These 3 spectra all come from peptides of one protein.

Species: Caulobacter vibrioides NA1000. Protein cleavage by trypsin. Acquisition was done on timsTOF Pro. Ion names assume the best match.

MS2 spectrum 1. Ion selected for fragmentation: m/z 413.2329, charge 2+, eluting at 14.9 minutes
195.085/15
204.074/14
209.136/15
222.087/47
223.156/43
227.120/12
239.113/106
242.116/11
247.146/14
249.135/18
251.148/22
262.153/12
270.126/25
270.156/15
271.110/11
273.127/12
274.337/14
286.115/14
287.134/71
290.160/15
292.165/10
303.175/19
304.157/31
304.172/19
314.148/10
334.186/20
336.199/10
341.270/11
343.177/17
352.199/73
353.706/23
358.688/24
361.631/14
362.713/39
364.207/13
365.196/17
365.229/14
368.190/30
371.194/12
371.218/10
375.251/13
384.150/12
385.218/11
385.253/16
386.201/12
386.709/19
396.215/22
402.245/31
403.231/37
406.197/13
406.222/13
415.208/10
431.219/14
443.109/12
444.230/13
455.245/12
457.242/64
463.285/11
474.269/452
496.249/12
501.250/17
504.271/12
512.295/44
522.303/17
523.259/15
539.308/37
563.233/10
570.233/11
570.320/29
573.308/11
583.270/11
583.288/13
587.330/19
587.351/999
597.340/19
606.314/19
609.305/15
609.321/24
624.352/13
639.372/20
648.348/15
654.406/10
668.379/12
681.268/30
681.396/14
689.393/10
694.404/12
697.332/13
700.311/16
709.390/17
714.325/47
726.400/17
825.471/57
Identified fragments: {"304.16": "y2 +ER", "403.23": "y3 +V", "474.27": "y4 +A", "587.35": "y5 +L", "362.71": "y6^2 +H", "239.11": "b2 +TH", "352.20": "b3 +L", "522.30": "b5 +AV", "287.13": "y2-NH3", "385.22": "y3-H2O", "386.20": "y3-NH3", "457.24": "y4-NH3", "570.32": "y5-NH3", "353.71": "y6-H2O^2", "334.19": "b3-H2O", "223.16": "HL-CO internal", "251.15": "HL internal"}
Interpretation: THLAVER (confidence 0.99)

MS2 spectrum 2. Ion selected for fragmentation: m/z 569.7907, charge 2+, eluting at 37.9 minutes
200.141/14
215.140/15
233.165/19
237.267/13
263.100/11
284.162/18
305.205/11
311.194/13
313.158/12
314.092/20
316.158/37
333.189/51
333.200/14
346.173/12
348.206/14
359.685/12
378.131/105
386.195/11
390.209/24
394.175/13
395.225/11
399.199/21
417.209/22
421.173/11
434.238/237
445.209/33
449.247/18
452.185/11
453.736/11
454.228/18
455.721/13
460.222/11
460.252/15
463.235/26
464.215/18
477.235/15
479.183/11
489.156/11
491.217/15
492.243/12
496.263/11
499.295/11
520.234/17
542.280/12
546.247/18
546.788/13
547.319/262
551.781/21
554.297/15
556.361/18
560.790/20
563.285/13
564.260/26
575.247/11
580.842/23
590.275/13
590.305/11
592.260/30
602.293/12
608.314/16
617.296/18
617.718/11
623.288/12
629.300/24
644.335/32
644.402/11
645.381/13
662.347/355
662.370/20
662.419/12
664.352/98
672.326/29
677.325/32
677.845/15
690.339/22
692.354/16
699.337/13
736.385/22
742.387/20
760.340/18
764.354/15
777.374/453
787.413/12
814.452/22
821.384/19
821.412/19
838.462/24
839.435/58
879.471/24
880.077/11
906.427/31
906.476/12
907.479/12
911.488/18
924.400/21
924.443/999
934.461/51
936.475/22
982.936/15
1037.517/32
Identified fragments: {"333.19": "y3 +TGR", "434.24": "y4 +T", "547.32": "y5 +L", "662.35": "y6 +D", "777.37": "y7 +D", "924.44": "y8 +F", "1037.52": "y9 +L", "215.14": "b2 +TL", "477.24": "b4 +FD", "592.26": "b5 +D", "316.16": "y3-NH3", "417.21": "y4-NH3", "644.34": "y6-H2O", "760.34": "y7-NH3", "906.43": "y8-H2O", "560.79": "precursor-H2O^2", "263.10": "FD internal", "378.13": "FDD internal", "491.22": "LFDD internal"}
Interpretation: TLFDDLTTGR (confidence 0.99)

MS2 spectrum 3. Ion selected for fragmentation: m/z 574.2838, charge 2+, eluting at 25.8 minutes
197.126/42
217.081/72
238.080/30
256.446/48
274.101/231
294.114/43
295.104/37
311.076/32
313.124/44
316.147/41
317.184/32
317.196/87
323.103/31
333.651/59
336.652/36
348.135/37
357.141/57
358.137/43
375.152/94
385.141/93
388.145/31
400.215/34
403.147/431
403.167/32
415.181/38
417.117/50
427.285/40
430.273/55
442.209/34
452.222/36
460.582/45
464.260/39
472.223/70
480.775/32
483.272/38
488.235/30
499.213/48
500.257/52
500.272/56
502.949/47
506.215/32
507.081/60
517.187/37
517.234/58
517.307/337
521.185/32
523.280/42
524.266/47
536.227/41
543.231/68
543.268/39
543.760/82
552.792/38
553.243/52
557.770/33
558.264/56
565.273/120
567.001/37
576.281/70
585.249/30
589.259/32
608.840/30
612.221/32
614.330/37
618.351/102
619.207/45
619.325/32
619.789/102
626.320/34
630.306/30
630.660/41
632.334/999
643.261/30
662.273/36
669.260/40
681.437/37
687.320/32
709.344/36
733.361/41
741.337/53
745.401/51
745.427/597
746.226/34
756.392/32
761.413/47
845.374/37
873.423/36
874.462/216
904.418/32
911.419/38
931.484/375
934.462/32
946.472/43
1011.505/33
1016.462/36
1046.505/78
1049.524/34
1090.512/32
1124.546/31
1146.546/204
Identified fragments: {"317.20": "y3 +AAR", "430.27": "y4 +L", "517.31": "y5 +S", "632.33": "y6 +D", "745.43": "y7 +I", "874.46": "y8 +E", "931.48": "y9 +G", "1046.51": "y10 +D", "217.08": "b2 +TD", "274.10": "b3 +G", "403.15": "b4 +E", "614.33": "y6-H2O", "385.14": "b4-H2O", "375.15": "a4", "565.27": "precursor-H2O^2", "316.15": "IDS internal", "415.18": "DGEI internal"}
Interpretation: TDGEIDSLAAR (confidence 0.99)

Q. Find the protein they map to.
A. ATP-dependent DNA helicase (CCNA_00694, A0A0H3C6D8).

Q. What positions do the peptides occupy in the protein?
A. THLAVER (25-31), TLFDDLTTGR (391-400), TDGEIDSLAAR (418-428).

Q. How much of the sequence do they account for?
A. They cover 3% of the protein, 28 of its 855 residues.